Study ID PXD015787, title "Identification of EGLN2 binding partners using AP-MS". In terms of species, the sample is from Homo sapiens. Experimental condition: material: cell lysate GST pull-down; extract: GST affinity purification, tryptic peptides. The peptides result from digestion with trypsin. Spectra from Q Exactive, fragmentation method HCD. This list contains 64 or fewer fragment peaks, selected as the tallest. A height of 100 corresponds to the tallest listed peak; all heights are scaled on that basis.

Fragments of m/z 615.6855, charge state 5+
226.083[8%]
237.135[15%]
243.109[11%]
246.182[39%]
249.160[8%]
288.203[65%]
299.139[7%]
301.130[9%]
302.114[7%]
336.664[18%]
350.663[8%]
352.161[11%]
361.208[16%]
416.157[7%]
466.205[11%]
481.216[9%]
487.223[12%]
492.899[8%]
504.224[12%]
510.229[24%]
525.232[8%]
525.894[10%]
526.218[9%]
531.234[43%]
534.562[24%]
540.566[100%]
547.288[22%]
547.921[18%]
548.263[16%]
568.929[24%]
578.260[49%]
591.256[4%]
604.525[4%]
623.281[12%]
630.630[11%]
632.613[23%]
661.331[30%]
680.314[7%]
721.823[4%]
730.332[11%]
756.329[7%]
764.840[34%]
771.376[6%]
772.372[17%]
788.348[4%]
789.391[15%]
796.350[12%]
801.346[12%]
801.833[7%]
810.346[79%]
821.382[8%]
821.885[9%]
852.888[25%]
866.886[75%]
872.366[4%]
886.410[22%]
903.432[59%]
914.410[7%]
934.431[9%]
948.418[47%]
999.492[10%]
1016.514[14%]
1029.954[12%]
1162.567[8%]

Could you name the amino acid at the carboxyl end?
Lysine, written K.

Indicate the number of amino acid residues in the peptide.
25 amino acid residues.

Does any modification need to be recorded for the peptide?
The answer is yes: carbamidomethylation on C11 and carbamidomethylation on C14.

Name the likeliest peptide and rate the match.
{"HVDNPHGDGRC(+57.02)ITC(+57.02)IYYLNQNWDVK": "firm, 99%"}

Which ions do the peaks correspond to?
y2 246.182, y3 361.208, y4 547.288, y5 661.331, y6 789.391, y7 903.432, y8 1016.514, b2 237.135, b3 352.161, b4 466.205, b6 2+ 350.663, b8 872.366, b13 2+ 730.332, b13 3+ 487.223, b14 2+ 810.346, b14 3+ 540.566, b15 2+ 866.886, b15 3+ 578.260, b16 2+ 948.418, b16 3+ 632.613, b17 2+ 1029.954, y6-H2O 771.376, y7-NH3 886.410, y8-NH3 999.492, b13-NH3 2+ 721.823, b14-H2O 2+ 801.346, b14-NH3 2+ 801.833, int(NQ) 243.109, int(NW) 301.130, int(WD) 302.114, int(NWD) 416.157

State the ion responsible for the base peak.
At m/z 540.566: b14 3+, corresponding to the first 14 residues (HVDNPHGDGRCITC), charge 3+.